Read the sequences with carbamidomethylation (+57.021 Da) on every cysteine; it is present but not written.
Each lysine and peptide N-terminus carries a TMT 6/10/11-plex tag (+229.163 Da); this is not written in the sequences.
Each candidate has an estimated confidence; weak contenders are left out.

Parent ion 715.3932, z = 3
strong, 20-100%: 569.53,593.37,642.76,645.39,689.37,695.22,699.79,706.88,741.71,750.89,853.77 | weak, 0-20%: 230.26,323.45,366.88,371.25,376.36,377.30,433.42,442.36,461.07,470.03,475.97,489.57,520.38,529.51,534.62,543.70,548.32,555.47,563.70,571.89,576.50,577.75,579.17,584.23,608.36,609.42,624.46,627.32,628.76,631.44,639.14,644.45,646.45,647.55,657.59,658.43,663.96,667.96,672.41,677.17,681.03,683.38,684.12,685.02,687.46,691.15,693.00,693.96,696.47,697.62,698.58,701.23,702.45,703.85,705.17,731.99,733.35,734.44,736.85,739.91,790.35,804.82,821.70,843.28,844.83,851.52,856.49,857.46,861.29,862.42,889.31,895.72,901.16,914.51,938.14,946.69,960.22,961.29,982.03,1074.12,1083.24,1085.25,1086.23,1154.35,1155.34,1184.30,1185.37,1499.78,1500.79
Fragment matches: 376.36 = y1 +K | 433.42 = y2 +G | 548.32 = y3 +N[Deamidated] | 645.39 = y4 +P | 323.45 = y4++ | 861.29 = y6 +ES | 543.70 = b7++ | 642.76 = b9++ +VV | 706.88 = b10++ +E | 1499.78 = b11 +S | 750.89 = b11++ | 856.49 = b13++ +PN[Deamidated] | 534.62 = b7-H2O++ | 741.71 = b11-H2O++ | 377.30 = y1 isotope | 646.45 = y4 isotope | 862.42 = y6 isotope | 1500.79 = b11 isotope
Ranking:
* EHIIDTFVVESPN[Deamidated]GK: 98%
Precursor mass error: +0.5 ppm
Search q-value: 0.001
Protein: Glycylpeptide N-tetradecanoyltransferase 2 (NMT2, O60551)
Protein's organism: Homo sapiens
Precursor neutral mass: 2143.158 Da
Stretches of unproven order: E1-F7

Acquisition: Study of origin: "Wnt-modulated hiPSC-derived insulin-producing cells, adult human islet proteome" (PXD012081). Organism: Homo sapiens. Protease: trypsin. Setup: Orbitrap Fusion, CID. MS2 resolution: low (0.5 m/z tolerance).